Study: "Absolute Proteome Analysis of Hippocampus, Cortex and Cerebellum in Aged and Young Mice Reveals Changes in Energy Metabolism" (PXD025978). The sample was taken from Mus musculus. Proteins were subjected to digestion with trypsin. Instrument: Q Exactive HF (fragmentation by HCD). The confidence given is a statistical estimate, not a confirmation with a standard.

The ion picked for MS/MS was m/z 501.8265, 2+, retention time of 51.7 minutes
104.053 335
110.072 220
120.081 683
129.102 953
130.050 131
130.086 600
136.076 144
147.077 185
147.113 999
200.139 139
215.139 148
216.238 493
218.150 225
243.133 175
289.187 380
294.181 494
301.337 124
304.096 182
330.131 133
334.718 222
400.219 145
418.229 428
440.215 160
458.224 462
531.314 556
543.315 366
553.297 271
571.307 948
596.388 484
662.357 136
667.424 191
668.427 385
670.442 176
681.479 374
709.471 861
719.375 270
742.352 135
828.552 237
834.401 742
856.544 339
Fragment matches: imm(F) at 120.081, y1-H2O at 129.102, y1-NH3 at 130.086, y1 at 147.113, a2 at 200.139, y2 at 294.181, b5 at 596.388, a6 at 681.479, b6 at 709.471, b7 at 856.544
Possible sequences:
  VQRIVIFK, 90%
Error: -0.1 ppm
Share of listed intensity explained: 40%
Bond coverage: 3 of 7
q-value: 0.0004
Protein: Heterogeneous nuclear ribonucleoprotein L-like (Hnrnpll, Q921F4)
Measured neutral mass: 1001.638 Da
Order taken from the database: V1-V5